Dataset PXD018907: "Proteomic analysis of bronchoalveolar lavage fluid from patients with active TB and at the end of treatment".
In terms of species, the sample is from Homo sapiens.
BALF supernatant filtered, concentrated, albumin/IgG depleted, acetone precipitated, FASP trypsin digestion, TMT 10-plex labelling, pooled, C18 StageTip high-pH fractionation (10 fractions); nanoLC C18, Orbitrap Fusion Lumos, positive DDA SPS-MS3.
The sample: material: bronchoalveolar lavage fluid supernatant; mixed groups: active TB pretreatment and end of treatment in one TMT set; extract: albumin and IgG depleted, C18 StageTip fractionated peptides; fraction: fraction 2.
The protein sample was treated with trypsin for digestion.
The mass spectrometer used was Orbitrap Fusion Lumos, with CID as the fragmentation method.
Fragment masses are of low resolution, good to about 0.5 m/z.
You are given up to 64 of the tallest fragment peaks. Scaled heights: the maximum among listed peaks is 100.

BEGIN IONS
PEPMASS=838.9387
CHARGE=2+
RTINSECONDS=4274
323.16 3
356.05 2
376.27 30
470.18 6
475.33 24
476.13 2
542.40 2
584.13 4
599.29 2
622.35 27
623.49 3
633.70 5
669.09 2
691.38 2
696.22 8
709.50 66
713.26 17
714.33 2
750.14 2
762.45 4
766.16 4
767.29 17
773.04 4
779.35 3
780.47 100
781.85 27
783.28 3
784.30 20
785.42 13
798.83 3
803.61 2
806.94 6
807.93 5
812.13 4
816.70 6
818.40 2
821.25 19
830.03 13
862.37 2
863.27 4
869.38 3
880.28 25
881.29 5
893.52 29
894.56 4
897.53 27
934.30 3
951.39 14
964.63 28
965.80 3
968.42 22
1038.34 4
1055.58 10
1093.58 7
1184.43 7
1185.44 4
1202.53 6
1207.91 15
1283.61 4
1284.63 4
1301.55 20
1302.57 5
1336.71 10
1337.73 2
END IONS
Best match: NPEENEAIASFVK(tmt) [99%]
Elemental formula: C71[13C]4H118N17[15N]O25 | Calculated mass: 1675.8620 Da | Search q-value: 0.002 | Measured neutral mass: 1675.863 Da | Order not fixed by the main ion series: P2-E3
Peak identities:
  323.16 b3-H2O
  376.27 y1
  470.18 b4
  475.33 y2
  584.13 b5
  622.35 y3
  623.49 y3 isotope
  691.38 y4-H2O
  696.22 b6-NH3
  709.50 y4
  713.26 b6
  714.33 b6 isotope
  762.45 y5-H2O
  767.29 b7-NH3
  780.47 y5
  781.85 y12++
  784.30 b7
  830.03 p-H2O++
  869.38 a8
  880.28 b8-NH3
  881.29 b8-NH3 isotope
  893.52 y6
  894.56 y6 isotope
  897.53 b8
  951.39 b9-NH3
  964.63 y7
  965.80 y7 isotope
  968.42 b9
  1038.34 b10-NH3
  1055.58 b10
  1093.58 y8
  1184.43 b11-H2O
  1202.53 b11
  1283.61 b12-H2O
  1284.63 b12-NH3
  1301.55 b12
  1302.57 b12 isotope
  1336.71 y10
  1337.73 y10 isotope